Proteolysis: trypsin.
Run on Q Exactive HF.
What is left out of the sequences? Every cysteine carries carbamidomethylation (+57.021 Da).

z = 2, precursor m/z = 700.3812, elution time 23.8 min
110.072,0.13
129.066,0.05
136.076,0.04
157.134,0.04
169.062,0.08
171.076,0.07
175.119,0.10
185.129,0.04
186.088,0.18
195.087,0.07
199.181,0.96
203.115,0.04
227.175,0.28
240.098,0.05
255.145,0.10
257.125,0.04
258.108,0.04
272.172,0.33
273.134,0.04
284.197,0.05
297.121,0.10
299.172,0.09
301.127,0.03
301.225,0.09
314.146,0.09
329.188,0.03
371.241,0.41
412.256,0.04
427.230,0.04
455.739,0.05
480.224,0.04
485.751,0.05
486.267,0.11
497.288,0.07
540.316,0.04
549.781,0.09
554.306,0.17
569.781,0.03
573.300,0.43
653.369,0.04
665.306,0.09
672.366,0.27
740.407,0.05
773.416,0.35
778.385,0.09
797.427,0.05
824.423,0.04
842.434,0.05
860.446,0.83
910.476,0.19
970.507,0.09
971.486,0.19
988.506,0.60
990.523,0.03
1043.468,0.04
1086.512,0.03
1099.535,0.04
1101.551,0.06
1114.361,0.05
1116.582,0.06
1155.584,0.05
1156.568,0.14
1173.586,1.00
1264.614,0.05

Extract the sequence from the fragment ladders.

Precursor m/z = 700.3812, charge = 2+, neutral mass = 1398.748 Da.

y ions, from the C-terminus, starting at water plus a proton (19.018):
y1 175.119: +156.101 = R
y2 272.172: +97.053 = P
y3 371.241: +99.069 = V
y4 486.267: +115.026 = D
y5 573.300: +87.033 = S
y6 672.366: +99.066 = V
y7 773.416: +101.050 = T
y8 860.446: +87.030 = S
y9 988.506: +128.060 = Q
y11 1173.586: +185.080 = maybe A + N, or G + Q; order not shown
Taking the last y ion from MH+ leaves 226.17 = a mass that would fit L/I + L/I

Take a proton (1.007) as the start and read the b series from the N-terminus:
b2 227.175: +226.168 = a mass that would fit L/I + L/I
b3 284.197: +57.022 = G
b4 412.256: +128.059 = Q
b5 540.316: +128.060 = Q

That gives [gap 226.168]GQQSTVSDVPR; these steps do not settle the rest.

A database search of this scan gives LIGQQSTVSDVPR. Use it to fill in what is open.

Gap 226.168 -> LI (226.168)
Total: 1398.747 Da calculated, 1398.748 Da from the precursor.

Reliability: near certain
Ions assigned: 1173.586: y11; 199.181: a2; 860.446: y8; 988.506: y9; 573.300: y5; 371.241: y3; 773.416: y7; 272.172: y2; 227.175: b2; 672.366: y6; 971.486: y9-NH3; 186.088: internal-GQ; 1156.568: y11-NH3; 486.267: y4; 175.119: y1; 255.145: y2-NH3; 299.172: internal-IGQ; 314.146: internal-GQQ; 549.781: y10-H2O^2; 284.197: b3; 842.434: y8-H2O; 1155.584: y11-H2O; 485.751: y9-H2O^2; 257.125: internal-QQ; 1099.535: y10-NH3; 427.230: internal-IGQQ; 412.256: b4; 540.316: b5